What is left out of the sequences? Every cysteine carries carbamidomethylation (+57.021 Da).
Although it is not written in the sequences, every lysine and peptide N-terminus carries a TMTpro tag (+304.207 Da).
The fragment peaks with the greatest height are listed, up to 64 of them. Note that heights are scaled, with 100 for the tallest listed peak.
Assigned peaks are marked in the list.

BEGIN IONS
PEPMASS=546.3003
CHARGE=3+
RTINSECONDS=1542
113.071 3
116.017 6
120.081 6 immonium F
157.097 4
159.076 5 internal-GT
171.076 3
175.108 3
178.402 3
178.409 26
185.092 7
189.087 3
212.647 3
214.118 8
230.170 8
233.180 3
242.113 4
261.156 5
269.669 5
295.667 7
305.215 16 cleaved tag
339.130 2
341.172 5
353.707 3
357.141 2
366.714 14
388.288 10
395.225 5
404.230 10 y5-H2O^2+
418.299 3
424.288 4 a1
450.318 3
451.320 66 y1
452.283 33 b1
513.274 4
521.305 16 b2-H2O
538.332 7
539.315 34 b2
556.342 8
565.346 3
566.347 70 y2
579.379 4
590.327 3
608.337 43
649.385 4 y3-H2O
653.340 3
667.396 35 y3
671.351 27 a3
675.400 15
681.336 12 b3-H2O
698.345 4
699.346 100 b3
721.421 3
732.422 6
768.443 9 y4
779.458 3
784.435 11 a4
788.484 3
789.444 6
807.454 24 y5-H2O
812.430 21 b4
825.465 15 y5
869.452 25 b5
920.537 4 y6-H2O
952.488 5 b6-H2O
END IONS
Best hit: FSCLGTTDK - 0.99
Modified residues: only the fixed ones; Molecular formula: C59[13C]14H119N13[15N]4O22S; Theoretical neutral mass: 1635.8787 Da; Mass error: +0.2 ppm; Explained intensity: 68%; Cleavages seen: 8 of 8; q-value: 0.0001; Taxon: Homo sapiens; Order not fixed by the main ion series: none

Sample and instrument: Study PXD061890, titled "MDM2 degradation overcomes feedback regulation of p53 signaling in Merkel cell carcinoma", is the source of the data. Organism(s): Homo sapiens. Proteolytic enzyme: trypsin. Fragment spectra were generated by HCD and measured on Orbitrap Fusion Lumos.